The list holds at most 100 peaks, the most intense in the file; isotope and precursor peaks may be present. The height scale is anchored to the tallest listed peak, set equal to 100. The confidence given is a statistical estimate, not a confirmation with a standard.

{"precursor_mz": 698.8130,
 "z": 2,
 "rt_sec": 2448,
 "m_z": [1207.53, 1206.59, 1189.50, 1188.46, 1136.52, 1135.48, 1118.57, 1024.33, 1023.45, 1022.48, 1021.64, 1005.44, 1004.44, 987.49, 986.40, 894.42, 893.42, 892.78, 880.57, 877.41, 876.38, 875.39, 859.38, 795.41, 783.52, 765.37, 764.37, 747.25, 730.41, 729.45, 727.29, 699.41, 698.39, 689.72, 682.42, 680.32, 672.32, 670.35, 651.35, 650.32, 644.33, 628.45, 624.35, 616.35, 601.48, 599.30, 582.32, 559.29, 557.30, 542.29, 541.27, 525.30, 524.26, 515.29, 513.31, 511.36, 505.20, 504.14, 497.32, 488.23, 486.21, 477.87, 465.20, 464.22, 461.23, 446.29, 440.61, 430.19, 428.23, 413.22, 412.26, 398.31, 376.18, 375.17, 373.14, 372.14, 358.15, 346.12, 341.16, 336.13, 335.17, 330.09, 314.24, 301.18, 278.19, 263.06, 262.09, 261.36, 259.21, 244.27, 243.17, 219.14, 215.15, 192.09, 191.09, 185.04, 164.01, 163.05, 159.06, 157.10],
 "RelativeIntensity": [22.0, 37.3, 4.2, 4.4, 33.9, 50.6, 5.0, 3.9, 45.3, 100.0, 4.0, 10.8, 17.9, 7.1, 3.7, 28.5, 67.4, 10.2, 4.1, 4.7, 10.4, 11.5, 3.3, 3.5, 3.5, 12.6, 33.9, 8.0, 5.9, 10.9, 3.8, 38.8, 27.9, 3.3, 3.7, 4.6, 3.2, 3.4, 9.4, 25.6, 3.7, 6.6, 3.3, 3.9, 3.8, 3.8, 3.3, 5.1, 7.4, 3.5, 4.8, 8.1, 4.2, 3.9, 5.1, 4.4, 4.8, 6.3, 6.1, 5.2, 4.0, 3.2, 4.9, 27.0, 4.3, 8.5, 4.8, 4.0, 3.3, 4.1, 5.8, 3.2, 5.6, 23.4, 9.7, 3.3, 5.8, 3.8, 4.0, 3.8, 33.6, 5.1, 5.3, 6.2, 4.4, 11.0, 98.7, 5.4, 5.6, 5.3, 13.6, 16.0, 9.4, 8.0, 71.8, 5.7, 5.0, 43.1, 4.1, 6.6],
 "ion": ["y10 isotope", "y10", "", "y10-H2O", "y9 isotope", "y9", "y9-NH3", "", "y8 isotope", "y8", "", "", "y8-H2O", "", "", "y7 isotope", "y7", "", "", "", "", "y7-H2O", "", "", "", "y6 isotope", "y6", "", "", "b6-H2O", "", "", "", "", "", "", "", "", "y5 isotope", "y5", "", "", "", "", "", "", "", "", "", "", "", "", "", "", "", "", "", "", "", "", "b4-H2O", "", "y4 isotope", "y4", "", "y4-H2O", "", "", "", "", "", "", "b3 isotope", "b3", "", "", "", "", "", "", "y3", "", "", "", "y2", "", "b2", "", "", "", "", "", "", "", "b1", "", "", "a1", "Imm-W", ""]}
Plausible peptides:
1. (carb)-FALEENWEGMK - 85%
Calculated mass: 1395.6129 Da; Matched intensity: 66%; Backbone bonds with an ion: 9 of 10; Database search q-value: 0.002; Precursor neutral mass: 1395.611 Da; Residues the ladder does not order: M10-K11

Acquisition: The sample: organism: enrichment culture (Acetobacterium wieringae and Comamonas sp.); material: cells; medium: H2/bicarbonate minimal medium; treatment: no isoprene; time: 10 days. Proteins were digested with trypsin. Spectra were recorded on Orbitrap Fusion Lumos using HCD fragmentation. Fragment tolerance: 0.5 m/z.